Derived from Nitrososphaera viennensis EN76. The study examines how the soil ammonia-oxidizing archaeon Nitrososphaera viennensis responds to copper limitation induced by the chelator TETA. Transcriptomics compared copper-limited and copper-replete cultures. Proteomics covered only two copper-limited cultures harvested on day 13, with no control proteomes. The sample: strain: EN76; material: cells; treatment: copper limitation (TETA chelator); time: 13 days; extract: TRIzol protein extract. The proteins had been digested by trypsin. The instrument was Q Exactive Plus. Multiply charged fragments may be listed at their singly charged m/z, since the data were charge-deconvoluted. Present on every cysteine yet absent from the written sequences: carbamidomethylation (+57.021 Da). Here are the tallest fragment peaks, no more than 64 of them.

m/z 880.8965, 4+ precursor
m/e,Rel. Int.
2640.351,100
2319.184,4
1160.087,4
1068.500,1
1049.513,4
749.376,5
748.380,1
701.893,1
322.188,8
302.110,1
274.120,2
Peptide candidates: {"AGMTGMDDTEPDDIKM(ox)KLDEYVTMHEAFSVK": "long shot", "AGMTGM(ox)DDTEPDDIKMKLDEYVTMHEAFSVK": "long shot", "AGM(ox)TGMDDTEPDDIKMKLDEYVTMHEAFSVK": "long shot"}
The fragments leave the site open.
Assignments, assuming the first: {"1049.513": "y9"}